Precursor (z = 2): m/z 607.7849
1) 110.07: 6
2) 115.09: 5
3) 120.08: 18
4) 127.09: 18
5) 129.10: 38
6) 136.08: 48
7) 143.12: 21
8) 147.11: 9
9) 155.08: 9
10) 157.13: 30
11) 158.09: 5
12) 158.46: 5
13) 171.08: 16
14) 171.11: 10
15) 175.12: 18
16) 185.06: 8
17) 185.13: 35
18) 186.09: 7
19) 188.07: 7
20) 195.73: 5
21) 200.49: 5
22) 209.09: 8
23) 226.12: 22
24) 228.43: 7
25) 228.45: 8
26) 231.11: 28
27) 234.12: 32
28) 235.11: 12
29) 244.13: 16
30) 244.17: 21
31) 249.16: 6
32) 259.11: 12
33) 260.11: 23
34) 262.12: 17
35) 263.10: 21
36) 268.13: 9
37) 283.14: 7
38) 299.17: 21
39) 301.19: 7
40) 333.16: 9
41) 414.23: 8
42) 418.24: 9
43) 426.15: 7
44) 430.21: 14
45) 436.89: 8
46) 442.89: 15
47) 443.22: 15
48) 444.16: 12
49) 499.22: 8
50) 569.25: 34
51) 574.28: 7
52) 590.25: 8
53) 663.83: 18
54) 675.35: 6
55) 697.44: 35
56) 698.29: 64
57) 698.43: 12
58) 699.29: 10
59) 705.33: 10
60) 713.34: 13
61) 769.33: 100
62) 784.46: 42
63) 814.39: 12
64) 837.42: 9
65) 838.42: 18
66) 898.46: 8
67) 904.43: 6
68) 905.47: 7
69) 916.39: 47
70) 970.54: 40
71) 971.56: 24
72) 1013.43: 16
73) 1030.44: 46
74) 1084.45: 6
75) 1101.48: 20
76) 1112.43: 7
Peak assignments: 120.08 -> immonium F | 157.13 -> a2 | 158.09 -> y1-NH3 | 175.12 -> y1 | 185.13 -> b2 | 299.17 -> b3 | 333.16 -> int. ANF | 569.25 -> y4 | 698.29 -> y5 | 769.33 -> y6 | 916.39 -> y7 | 1030.44 -> y8 | 1084.45 -> y9-NH3 | 1101.48 -> y9
Suggested sequence: LANFAESC(cam)FR
Probability: 99%
Calculated monoisotopic mass: 1213.5550 Da; Mass error: +0.2 ppm; Intensity explained: 34%; Bonds covered: 7 of 9; Specificity: one end was not made by the enzyme; Order not fixed by the main ion series: S7-F9

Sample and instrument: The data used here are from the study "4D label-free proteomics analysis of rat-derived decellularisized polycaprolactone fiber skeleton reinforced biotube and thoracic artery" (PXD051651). Sample species: Rattus norvegicus. Recorded for this sample: material: decellularized polycaprolactone fiber reinforced biotube. Peptides were produced with trypsin as the protease. The peptide ions were fragmented by HCD; the mass spectrometer was Orbitrap Fusion.